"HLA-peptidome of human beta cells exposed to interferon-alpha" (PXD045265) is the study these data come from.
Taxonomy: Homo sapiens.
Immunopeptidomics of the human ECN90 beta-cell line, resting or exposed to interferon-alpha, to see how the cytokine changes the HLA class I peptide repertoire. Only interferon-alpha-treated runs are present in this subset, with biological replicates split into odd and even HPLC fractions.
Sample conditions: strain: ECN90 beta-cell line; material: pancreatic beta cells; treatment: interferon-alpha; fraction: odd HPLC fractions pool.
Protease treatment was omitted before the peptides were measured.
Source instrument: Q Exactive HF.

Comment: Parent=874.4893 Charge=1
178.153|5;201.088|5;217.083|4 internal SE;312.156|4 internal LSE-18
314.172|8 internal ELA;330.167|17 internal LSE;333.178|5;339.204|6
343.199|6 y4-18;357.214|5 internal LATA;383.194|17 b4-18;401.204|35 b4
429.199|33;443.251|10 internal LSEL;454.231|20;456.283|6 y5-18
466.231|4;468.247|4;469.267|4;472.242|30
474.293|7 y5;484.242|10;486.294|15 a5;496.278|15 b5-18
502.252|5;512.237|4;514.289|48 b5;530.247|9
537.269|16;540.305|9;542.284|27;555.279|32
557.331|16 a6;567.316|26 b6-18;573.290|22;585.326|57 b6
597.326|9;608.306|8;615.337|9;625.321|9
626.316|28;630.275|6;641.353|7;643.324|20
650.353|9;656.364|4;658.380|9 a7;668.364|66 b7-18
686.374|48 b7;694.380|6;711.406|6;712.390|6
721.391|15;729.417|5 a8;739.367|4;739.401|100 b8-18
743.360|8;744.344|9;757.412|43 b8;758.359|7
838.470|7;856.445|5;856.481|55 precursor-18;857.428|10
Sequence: ALSELATAV
ID confidence: almost certain
PTMs: none
Molecular formula: C38H67N9O14
Theoretical neutral mass: 873.4807 Da
Precursor mass error: +1.5 ppm
Backbone bonds with an ion: 5 of 8
Source protein: Protein C1orf43 (C1orf43, Q9BWL3)
Location: 182-190
Neutral mass: 873.482 Da
Order not shown by the fragments: A1-E4